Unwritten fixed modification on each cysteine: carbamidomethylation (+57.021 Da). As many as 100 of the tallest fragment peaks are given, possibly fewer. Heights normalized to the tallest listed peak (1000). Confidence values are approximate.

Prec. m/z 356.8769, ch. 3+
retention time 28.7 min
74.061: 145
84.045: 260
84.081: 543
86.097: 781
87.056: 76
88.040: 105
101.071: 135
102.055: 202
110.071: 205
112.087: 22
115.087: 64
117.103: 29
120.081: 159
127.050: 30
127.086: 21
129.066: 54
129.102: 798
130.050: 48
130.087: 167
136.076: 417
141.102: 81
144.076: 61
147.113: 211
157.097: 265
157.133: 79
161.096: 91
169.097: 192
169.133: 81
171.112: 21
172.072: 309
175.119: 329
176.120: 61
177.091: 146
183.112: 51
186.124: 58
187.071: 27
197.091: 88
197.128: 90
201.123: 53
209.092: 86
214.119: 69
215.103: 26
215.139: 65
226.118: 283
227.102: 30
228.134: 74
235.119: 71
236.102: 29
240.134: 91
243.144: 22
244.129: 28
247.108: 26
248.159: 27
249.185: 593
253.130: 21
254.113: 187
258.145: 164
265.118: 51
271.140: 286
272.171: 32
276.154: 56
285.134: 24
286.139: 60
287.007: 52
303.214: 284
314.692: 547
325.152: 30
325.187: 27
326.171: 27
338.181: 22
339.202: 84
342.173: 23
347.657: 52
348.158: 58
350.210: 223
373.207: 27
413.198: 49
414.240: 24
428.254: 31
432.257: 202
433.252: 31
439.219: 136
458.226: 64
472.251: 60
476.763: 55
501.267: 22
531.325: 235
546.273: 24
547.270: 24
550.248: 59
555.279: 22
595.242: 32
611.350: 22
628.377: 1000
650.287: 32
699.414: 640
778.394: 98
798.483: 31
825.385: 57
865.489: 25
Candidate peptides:
#1 VNGVAPVEKR (confident, 99%)
Modifications: none
Elemental formula: C46H81N15O14
Calculated mass: 1067.6087 Da
Cleavages seen: 8 of 9
Precursor neutral mass: 1067.609 Da
Cleavage: one end was not made by the enzyme
Annotated peaks:
84.045: imm(E-H2O)
84.081: imm(K-NH3)
87.056: imm(N)
102.055: imm(E)
112.087: imm(R-NH3)
175.119: y1
176.120: y1+i
186.124: a2
197.091: b2-NH3
214.119: b2
228.134: GVA internal
243.144: a3
253.130: b3-H2O
254.113: b3-NH3
271.140: b3
303.214: y2
314.692: y5^2
325.187: GVAP internal
326.171: PVE internal
350.210: y6^2
428.254: y8^2
432.257: y3
476.763: y9-NH3^2
531.325: y4
611.350: y5-NH3
628.377: y5
699.414: y6
798.483: y7

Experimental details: Proteolysis was carried out with trypsin. Spectra were acquired on Q Exactive Plus.